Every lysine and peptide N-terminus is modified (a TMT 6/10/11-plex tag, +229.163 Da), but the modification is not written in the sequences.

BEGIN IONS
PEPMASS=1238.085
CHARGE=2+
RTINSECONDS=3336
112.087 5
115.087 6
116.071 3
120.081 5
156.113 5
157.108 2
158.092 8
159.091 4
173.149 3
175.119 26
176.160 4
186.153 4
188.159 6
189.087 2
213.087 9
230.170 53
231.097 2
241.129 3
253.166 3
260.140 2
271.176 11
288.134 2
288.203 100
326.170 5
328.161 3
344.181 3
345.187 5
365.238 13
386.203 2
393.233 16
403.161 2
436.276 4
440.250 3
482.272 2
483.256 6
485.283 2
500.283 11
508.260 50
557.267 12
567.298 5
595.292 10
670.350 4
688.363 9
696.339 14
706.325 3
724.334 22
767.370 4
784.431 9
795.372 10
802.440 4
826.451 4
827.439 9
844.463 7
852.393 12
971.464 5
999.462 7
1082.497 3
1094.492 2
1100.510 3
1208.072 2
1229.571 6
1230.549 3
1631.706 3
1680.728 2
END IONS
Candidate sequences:
* YDSEAGFTETWDSTRPDLR 0.99
Share of listed intensity explained: 81%; Source protein: Cupin type-1 domain-containing protein (KIW84_032049, A0A9D4XTC5); Protein's organism: Pisum sativum; Stretches of unproven order: E9-D12, S13-R15, P16-D17
Annotation:
112.087 → immonium R-NH3
120.081 → immonium F
157.108 → y1-H2O
158.092 → y1-NH3
159.091 → immonium W
175.119 → y1
189.087 → internal ST
213.087 → internal PD
230.170 → tag ion
231.097 → internal TE
260.140 → internal TW-CO
271.176 → y2-NH3
288.134 → internal TW
288.203 → y2
326.170 → internal PDL
345.187 → internal STR
365.238 → a1
386.203 → y3-NH3
393.233 → b1
403.161 → internal TWD
482.272 → y4-H2O
483.256 → y4-NH3
500.283 → y4
508.260 → b2
567.298 → a3
595.292 → b3
696.339 → a4
706.325 → b4-H2O
724.334 → b4
795.372 → b5
826.451 → y7-H2O
827.439 → y7-NH3
844.463 → y7
852.393 → b6
971.464 → a7
999.462 → b7
1082.497 → b8-H2O
1094.492 → b17++
1100.510 → b8
1631.706 → b12

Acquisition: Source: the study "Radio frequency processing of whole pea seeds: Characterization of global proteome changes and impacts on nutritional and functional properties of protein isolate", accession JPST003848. Organism: Lathyrus oleraceus subsp. oleraceus. Conditions of this sample: material: seed protein isolate. Proteolytic enzyme: trypsin. The peptide ions were fragmented by HCD; the mass spectrometer was Q Exactive.